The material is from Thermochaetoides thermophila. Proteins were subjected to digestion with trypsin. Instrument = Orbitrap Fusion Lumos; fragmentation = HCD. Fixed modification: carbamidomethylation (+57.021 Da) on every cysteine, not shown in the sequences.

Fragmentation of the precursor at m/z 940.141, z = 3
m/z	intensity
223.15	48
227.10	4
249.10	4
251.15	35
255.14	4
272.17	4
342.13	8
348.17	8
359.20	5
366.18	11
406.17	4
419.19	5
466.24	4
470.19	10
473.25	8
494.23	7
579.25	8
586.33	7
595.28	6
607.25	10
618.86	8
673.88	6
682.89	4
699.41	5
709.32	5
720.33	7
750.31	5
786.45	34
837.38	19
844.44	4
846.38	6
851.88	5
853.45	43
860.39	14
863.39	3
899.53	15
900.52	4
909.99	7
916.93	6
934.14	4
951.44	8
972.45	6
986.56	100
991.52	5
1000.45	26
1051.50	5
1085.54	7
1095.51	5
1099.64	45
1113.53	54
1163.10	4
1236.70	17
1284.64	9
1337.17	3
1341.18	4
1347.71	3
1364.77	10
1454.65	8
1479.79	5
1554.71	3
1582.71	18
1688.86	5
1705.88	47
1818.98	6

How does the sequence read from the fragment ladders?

The neutral mass is 2817.401 Da for the 3+ precursor at m/z 940.141.

y ions, from the C-terminus, starting at water plus a proton (19.018):
y2 272.17: +253.15 = a gap consistent with P + R
y3 359.20: +87.03 = S
y4 473.25: +114.05 = N
y5 586.33: +113.08 = L/I
y6 699.41: +113.08 = L/I
y7 786.45: +87.04 = S
y8 899.53: +113.08 = L/I
y9 986.56: +87.03 = S
y10 1099.64: +113.08 = L/I
y11 1236.70: +137.06 = H
y12 1364.77: +128.07 = Q
y13 1479.79: +115.02 = D
y15 1705.88: +226.09 = a gap consistent with E + P
y16 1818.98: +113.10 = L/I
Between the last y ion and the whole peptide (MH+): 999.43 = residues not identified by this step

b fragments, read from the N-terminus, starting with one proton (1.007):
b2 251.15: +250.14 = a gap consistent with H + L/I
b3 366.18: +115.03 = D
b4 494.23: +128.05 = Q
b5 595.28: +101.05 = T
b6 709.32: +114.04 = N
b7 837.38: +128.06 = Q
b8 1000.45: +163.07 = Y
b9 1113.53: +113.08 = L/I
b? 1454.65: +341.12 = residues not identified by this step
b? 1582.71: +128.06 = Q

So far the sequence reads (250.14 Da)DQTNQYL(226.09 Da)DQHLSLSLLNS(253.15 Da), with masses in place of the unread parts. Each L may be isoleucine.

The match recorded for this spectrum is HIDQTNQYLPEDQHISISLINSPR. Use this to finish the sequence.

250.14 = HI (calculated 250.143)
226.09 = PE (calculated 226.095)
253.15 = PR (calculated 253.154)
The peptide's calculated mass is 2817.405 Da.

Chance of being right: 99%
Explained peaks: 272.17 [y2] | 359.20 [y3] | 473.25 [y4] | 586.33 [y5] | 699.41 [y6] | 786.45 [y7] | 899.53 [y8] | 986.56 [y9] | 1099.64 [y10] | 1236.70 [y11] | 618.86 [y11++] | 1364.77 [y12] | 682.89 [y12++] | 1479.79 [y13] | 1705.88 [y15] | 853.45 [y15++] | 1818.98 [y16] | 909.99 [y16++] | 991.52 [y17++] | 1163.10 [y20++] | 1284.64 [y22++] | 1341.18 [y23++] | 251.15 [b2] | 366.18 [b3] | 494.23 [b4] | 595.28 [b5] | 709.32 [b6] | 837.38 [b7] | 419.19 [b7++] | 1000.45 [b8] | 1113.53 [b9] | 1454.65 [b12] | 1582.71 [b13] | 860.39 [b14++] | 916.93 [b15++] | 255.14 [y2-NH3] | 673.88 [y12-H2O++] | 1688.86 [y15-NH3] | 844.44 [y15-H2O++] | 348.17 [b3-H2O] | 1095.51 [b9-H2O] | 851.88 [b14-NH3++] | 951.44 [b16-H2O++] | 1051.50 [b18-H2O++] | 223.15 [a2] | 466.24 [a4] | 972.45 [a8] | 1085.54 [a9] | 1554.71 [a13] | 934.14 [parent-H2O+++] | 227.10 [int(PE)] | 342.13 [int(PED)] | 406.17 [int(NQY)] | 470.19 [int(PEDQ)] | 607.25 [int(PEDQH)] | 720.33 [int(PEDQHI)]